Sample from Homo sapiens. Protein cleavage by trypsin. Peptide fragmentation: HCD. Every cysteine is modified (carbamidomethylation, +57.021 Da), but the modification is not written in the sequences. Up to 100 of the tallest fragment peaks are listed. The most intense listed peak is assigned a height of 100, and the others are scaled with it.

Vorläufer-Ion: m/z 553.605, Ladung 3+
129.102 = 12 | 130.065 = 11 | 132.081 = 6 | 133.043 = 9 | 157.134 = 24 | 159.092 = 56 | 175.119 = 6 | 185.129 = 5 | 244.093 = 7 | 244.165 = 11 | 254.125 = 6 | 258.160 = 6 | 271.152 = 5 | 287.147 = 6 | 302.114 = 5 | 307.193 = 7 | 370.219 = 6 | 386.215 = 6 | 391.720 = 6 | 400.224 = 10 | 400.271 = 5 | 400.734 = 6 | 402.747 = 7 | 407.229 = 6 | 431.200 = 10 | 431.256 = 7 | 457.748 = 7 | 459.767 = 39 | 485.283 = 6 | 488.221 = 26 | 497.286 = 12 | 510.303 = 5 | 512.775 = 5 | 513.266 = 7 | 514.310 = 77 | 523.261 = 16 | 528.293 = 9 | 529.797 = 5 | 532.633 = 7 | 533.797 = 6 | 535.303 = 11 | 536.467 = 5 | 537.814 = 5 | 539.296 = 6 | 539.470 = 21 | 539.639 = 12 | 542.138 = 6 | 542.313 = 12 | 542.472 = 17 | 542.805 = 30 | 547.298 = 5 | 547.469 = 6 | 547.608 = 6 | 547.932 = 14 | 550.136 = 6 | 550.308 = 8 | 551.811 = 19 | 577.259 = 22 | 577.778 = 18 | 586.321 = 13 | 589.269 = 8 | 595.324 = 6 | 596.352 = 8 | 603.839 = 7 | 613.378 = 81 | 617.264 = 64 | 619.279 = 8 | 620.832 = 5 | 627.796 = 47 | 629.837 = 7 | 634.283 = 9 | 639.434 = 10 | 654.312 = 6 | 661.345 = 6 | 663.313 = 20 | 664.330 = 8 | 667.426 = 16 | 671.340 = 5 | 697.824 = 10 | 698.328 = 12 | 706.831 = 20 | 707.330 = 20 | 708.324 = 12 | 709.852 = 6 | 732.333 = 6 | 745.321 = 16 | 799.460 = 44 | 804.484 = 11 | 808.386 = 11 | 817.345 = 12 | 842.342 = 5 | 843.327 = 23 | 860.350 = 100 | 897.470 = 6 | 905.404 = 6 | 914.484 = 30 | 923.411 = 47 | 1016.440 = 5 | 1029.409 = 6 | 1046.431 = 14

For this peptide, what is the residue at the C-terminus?
Residue: lysine (K).

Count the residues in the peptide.
14 residues in total.

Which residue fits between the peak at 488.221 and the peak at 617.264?
gap=129.043; residue=glutamate (E); residue mass=129.043

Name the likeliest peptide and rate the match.
(carb)-SRGSGEQDWVNRPK (0.99)

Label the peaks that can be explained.
* 129.102 = y1-H2O+
* 159.092 = imm W
* 244.093 = internal QD
* 244.165 = y2+
* 271.152 = internal NR
* 287.147 = b2+
* 302.114 = internal DW
* 307.193 = y5++
* 370.219 = internal VNR
* 391.720 = y6-NH3++
* 400.271 = y3+
* 431.200 = b4+
* 457.748 = y7++
* 488.221 = b5+
* 497.286 = y4-NH3+
* 512.775 = y8-H2O++
* 513.266 = y8-NH3++
* 514.310 = y4+
* 547.932 = prec-NH3+++
* 577.778 = y9-NH3++
* 589.269 = a6+
* 596.352 = y5-NH3+
* 613.378 = y5+
* 617.264 = b6+
* 708.324 = b12++
* 745.321 = b7+
* 799.460 = y6+
* 842.342 = b8-H2O+
* 843.327 = b8-NH3+
* 860.350 = b8+
* 914.484 = y7+
* 1029.409 = b9-NH3+
* 1046.431 = b9+